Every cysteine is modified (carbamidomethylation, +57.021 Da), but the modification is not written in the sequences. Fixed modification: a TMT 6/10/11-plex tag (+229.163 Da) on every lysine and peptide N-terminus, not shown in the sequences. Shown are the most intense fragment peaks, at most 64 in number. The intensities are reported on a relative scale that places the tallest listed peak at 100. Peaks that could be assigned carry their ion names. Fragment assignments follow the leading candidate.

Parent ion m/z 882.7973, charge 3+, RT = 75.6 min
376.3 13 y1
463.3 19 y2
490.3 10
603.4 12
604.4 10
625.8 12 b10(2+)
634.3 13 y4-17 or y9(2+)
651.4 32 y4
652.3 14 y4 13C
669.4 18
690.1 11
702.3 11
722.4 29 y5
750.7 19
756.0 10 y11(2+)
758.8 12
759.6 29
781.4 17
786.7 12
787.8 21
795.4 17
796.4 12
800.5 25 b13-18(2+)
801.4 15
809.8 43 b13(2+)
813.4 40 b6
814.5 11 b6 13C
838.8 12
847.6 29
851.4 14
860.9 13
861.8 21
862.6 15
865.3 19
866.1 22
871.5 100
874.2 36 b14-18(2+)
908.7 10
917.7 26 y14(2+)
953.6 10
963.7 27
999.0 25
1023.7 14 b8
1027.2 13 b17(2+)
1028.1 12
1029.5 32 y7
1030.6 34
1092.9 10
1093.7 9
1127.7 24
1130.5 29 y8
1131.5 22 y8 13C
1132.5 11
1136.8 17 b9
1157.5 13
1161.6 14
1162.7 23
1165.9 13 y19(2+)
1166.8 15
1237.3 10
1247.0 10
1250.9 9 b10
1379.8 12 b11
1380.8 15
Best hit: SP[Oxidation]VGVQPILNEHTFCAGMSK
Reliability: 55%
Could also be: none in contention

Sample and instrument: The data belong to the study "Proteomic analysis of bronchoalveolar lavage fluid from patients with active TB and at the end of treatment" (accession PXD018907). The sample originates from Homo sapiens. Conditions of this sample: material: bronchoalveolar lavage fluid supernatant; mixed groups: active TB pretreatment and end of treatment in one TMT set; extract: albumin and IgG depleted, C18 StageTip fractionated peptides; fraction: fraction 8. Peptides were produced with trypsin as the protease. For these measurements the instrument was Orbitrap Fusion Lumos and fragmentation was done by CID. Expect fragment mass errors of up to 0.5 m/z.